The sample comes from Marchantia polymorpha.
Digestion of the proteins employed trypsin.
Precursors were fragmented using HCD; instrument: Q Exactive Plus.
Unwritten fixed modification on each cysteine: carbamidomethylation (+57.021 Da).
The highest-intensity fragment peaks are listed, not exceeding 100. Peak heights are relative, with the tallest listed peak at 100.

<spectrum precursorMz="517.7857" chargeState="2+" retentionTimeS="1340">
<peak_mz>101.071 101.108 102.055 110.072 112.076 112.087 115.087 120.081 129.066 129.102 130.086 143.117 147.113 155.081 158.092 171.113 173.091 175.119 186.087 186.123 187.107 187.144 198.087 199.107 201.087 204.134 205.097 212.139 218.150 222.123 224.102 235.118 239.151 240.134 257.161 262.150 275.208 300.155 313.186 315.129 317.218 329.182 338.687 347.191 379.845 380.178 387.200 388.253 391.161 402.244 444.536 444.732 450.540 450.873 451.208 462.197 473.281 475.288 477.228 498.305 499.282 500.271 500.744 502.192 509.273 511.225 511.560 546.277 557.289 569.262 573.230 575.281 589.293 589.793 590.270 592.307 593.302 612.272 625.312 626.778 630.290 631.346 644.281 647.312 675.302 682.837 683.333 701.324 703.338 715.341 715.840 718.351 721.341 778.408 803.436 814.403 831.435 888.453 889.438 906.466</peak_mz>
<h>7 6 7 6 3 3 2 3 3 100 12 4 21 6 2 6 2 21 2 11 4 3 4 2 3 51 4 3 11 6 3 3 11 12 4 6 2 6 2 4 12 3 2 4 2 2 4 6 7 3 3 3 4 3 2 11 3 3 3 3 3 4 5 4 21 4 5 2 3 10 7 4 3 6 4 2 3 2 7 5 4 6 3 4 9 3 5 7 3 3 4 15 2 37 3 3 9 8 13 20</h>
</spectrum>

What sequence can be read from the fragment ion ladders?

At charge 2+, a precursor m/z of 517.7857 gives a neutral mass of 1033.557 Da.

From a start of water plus a proton (19.018), the y ions read from the C-terminal end:
y1 147.113: +128.095 = K
y2 204.134: +57.021 = G
y3 317.218: +113.084 = L/I
y4 388.253: +71.035 = A
y6 631.346: +243.093 = perhaps D + Q, or E + N, or G + W (order unknown)
y7 778.408: +147.062 = F
y8 906.466: +128.058 = Q
Remainder from the last y ion to MH+: 128.10 = K

b series (read from the N-terminus; start 1.007, a proton):
b2 257.161: +256.154 = perhaps K + Q (order unknown)
b? 647.312: +390.151 = a gap, left open
b? 718.351: +71.039 = A
b? 831.435: +113.084 = L/I
b? 888.453: +57.018 = G
From the last b ion to the whole peptide (MH+ - H2O): 128.10 = K

Partial sequence: KQF<243.093>ALGK. L = Leu or Ile.

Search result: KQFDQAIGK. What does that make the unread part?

DQ accounts for the 243.093 gap (calc. 243.086).
Its calculated mass is 1033.556 Da, and the precursor gives 1033.557.

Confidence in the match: very high
Fragment ions: 147.113 [y1+] | 204.134 [y2+] | 317.218 [y3+] | 388.253 [y4+] | 631.346 [y6+] | 778.408 [y7+] | 906.466 [y8+] | 257.161 [b2+] | 647.312 [b5+] | 718.351 [b6+] | 831.435 [b7+] | 888.453 [b8+] | 444.732 [b8++] | 129.102 [y1-H2O+] | 130.086 [y1-NH3+] | 186.123 [y2-H2O+] | 187.107 [y2-NH3+] | 499.282 [y5-NH3+] | 889.438 [y8-NH3+] | 239.151 [b2-H2O+] | 240.134 [b2-NH3+] | 387.200 [b3-NH3+] | 630.290 [b5-NH3+] | 701.324 [b6-NH3+] | 814.403 [b7-NH3+] | 101.108 [a1+] | 803.436 [a7+] | 509.273 [parent-NH3++] | 143.117 [internal IG-CO] | 171.113 [internal IG] | 313.186 [internal QAI] | 315.129 [internal DQA] | 391.161 [internal QFD] | 462.197 [internal FDQA] | 101.071 [immonium Q] | 120.081 [immonium F]